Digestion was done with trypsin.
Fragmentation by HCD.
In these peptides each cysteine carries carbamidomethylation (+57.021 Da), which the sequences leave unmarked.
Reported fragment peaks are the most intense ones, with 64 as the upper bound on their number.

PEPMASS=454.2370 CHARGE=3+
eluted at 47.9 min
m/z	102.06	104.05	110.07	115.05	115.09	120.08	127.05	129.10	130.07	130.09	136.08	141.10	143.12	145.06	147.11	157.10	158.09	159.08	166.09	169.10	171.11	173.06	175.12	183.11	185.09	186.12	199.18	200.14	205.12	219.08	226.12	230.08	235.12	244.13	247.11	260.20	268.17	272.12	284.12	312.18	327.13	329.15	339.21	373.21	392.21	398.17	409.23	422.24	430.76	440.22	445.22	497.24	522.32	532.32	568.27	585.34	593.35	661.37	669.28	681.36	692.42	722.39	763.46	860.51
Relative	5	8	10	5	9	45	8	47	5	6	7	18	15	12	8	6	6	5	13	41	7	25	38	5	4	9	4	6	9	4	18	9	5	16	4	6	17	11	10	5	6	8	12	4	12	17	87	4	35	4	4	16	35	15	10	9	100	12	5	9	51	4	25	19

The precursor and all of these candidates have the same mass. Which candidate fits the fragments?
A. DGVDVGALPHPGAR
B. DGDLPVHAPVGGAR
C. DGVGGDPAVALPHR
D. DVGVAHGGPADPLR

The answer is DGVGGDPAVALPHR, option C. Counting the matched b and y ions gives 3 for A, 2 for B, 14 for C and 2 for D.

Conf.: high
Annotation: 593.35 [y5], 409.23 [y3], 692.42 [y6], 129.10 [internal GV-28], 169.10 [internal PA], 175.12 [y1], 430.76 [y8(2+)], 522.32 [y4], 763.46 [y7], 173.06 [b2], 860.51 [y8], 141.10 [internal PA-28], 268.17 [internal PAV], 244.13 [a3], 143.12 [internal AV-28], 145.06 [a2], 339.21 [internal PAVA], 392.21 [y3-17], 272.12 [b3], 284.12 [internal DPA], 110.07 [imm. H], 205.12 [y3(2+)], 230.08 [internal GGD], 329.15 [b4], 171.11 [internal AV], 158.09 [y1-17], 327.13 [internal GGDP], 157.10 [internal GV], 115.05 [internal GG], 235.12 [internal PH], 312.18 [y2], 669.28 [b8]